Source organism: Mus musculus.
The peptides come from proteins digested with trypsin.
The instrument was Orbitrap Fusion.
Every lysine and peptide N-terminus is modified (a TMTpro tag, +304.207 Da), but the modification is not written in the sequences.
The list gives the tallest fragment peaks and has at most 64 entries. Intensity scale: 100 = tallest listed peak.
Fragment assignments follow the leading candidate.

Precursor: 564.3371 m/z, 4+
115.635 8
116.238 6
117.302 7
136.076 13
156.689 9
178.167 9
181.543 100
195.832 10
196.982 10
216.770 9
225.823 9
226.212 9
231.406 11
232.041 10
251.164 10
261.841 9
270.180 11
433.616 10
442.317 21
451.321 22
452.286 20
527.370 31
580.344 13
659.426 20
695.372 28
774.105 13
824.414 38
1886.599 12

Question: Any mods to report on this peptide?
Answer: None.

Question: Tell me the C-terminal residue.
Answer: It is lysine (K).

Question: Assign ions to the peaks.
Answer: 451.321 y1 +K, 442.317 y2++ +K, 527.370 y4++ +GL, 659.426 y6++ +TY, 452.286 b1 +F, 580.344 b2 +Q, 695.372 b3 +D, 824.414 b4 +E, 136.076 immonium Y

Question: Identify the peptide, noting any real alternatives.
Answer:
1. FQDEITYGLKK | 0.99

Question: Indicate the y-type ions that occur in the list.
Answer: y1, y2, y4 and y6.

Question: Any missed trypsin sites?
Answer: 1 altogether: after K10.